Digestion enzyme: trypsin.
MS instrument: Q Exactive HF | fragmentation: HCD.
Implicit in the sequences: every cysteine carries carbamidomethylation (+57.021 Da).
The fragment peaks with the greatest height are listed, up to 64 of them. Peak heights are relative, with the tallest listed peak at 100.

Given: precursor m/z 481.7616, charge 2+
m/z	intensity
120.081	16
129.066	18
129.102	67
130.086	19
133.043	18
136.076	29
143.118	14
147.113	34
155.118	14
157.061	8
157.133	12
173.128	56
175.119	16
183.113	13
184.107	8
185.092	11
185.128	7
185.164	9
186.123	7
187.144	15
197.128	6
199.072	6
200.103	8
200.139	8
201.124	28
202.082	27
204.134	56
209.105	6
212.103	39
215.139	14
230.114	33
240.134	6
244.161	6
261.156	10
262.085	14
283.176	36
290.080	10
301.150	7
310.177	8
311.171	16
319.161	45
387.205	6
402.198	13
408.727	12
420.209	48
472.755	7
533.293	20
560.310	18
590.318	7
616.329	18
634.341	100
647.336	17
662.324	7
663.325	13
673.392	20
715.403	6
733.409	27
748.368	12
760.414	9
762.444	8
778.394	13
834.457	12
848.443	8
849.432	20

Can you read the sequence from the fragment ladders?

The neutral mass is 961.509 Da for the 2+ precursor at m/z 481.7616.

y series, C-terminal residue first, counted from water plus a proton (19.018):
y1 147.113: +128.095 = K
y2 204.134: +57.021 = G
y3 319.161: +115.027 = a mass that would fit D
y4 420.209: +101.048 = T
y5 533.293: +113.084 = L/I
y6 634.341: +101.048 = T
y7 733.409: +99.068 = V
y8 834.457: +101.048 = T
From the end of the y ladder to the whole peptide (MH+): 128.06 = a gap that could be Q, or A + G

Take a proton (1.007) as the start and read the b series from the N-terminus:
b(n) 129.066: +128.059 = a gap that could be Q, or A + G
b(n) 230.114: +101.048 = T

Sequence with mass gaps: <128.059>TVTLT<115.027>GK. Mass does not tell L from I, so L stands for either.

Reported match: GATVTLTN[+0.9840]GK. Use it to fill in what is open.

Gap 128.059 -> GA (128.059)
Gap 115.027 -> N[+0.9840] (115.027)
Peptide mass: 961.508 Da (calculated).

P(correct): 99%
Fragment ions:
mz,ion
147.113,y1+
204.134,y2+
319.161,y3+
420.209,y4+
533.293,y5+
634.341,y6+
733.409,y7+
834.457,y8+
129.066,b2+
230.114,b3+
129.102,y1-H2O+
130.086,y1-NH3+
186.123,y2-H2O+
301.150,y3-H2O+
402.198,y4-H2O+
616.329,y6-H2O+
715.403,y7-H2O+
408.727,y8-H2O++
212.103,b3-H2O+
311.171,b4-H2O+
472.755,parent-H2O++
173.128,int TV-CO
183.113,int TV-H2O
187.144,int TL-CO
197.128,int TL-H2O
201.124,int TV
215.139,int TL